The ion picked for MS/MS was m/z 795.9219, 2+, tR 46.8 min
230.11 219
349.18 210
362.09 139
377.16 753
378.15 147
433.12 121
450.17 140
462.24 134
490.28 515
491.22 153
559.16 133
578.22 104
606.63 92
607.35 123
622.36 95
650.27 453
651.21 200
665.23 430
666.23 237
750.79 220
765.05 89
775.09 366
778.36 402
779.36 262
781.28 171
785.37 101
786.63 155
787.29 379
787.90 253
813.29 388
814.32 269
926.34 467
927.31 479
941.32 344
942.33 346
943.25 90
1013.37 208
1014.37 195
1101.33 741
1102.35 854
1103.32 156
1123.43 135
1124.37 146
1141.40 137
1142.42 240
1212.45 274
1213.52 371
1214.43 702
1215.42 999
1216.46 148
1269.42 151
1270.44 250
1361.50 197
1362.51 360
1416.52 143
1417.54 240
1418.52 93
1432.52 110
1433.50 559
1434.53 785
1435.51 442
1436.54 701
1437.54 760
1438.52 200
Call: (+229.16)-FLC(+57.02)YLSQAGFR
Confidence: 99%
Modified residues: a TMT 6/10/11-plex tag on the N-terminus and carbamidomethylation on C3 | Elemental formula: C71[13C]4H112N17[15N]O18S | Mass error: +4.1 ppm | Share of listed intensity explained: 44% | Bonds covered: 10 of 10 | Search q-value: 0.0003 | Protein match: tRNA (guanine(27)-N(2))-dimethyltransferase (TRMT1L, Q7Z2T5) | Protein's organism: Homo sapiens | Observed mass: 1589.829 Da
Ion assignments: b1+ (377.16); y9+ (1101.33); y10+ (1214.43); b2+ (490.28); b5+ (926.34); b3+ (650.27); y6+ (665.23); y7+ (778.36); b4+ (813.29); y8+ (941.32); b8+ (1212.45); y7+ 13C (779.36); y6+ 13C (666.23); a1+ (349.18); b6+ (1013.37); b3+ 13C (651.21); prec-H2O++ (786.63); b2+ 13C (491.22); b9+ (1269.42); b1+ 13C (378.15); b7-NH3+ (1124.37); b10+ (1416.52); y4+ (450.17); y3-NH3+ (362.09); b7+ (1141.40); b7-H2O+ (1123.43); a2+ (462.24); y4-NH3+ (433.12); y5+ (578.22); a4+ (785.37); a3+ (622.36)

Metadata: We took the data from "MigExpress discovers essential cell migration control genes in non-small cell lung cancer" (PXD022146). The sample comes from Homo sapiens. Digestion enzyme: trypsin. MS/MS on Orbitrap Fusion Lumos, fragmentation by CID. Fragment tolerance: 0.5 m/z.